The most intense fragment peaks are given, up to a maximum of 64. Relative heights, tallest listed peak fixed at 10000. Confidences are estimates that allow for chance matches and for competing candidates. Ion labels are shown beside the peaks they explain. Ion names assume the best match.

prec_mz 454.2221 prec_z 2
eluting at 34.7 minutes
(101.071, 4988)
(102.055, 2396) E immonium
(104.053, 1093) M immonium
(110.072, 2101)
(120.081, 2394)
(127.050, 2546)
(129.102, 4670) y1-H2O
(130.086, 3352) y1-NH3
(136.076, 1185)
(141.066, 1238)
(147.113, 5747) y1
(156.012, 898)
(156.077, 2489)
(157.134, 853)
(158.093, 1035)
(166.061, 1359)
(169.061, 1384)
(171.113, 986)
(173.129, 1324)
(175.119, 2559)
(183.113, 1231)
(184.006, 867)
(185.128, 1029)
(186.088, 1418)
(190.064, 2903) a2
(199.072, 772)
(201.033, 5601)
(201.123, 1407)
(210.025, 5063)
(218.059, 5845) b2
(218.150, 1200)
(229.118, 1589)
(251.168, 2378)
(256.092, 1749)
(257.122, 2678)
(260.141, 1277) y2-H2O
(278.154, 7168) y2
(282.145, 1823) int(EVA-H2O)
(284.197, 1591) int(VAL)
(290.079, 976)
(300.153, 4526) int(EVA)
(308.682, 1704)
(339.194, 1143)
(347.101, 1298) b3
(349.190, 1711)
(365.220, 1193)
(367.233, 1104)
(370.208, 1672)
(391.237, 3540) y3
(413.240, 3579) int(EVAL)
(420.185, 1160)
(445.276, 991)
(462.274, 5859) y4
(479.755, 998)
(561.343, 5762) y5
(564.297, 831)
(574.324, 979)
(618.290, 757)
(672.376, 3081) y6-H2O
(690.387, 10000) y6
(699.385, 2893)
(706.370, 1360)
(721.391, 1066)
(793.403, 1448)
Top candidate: GC[Carbamidomethyl]EVALMK
Reliability: 0.99
Molecular formula: C37H66N10O12S2
Theoretical neutral mass: 906.4303 Da
Precursor mass error: -0.7 ppm
Intensity explained: 50%
Measured neutral mass: 906.430 Da
Order not fixed by the main ion series: G1-C2

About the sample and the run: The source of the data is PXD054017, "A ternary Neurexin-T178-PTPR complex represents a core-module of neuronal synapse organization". The study's record names Mus musculus and Rattus norvegicus. Digestion of the proteins employed trypsin.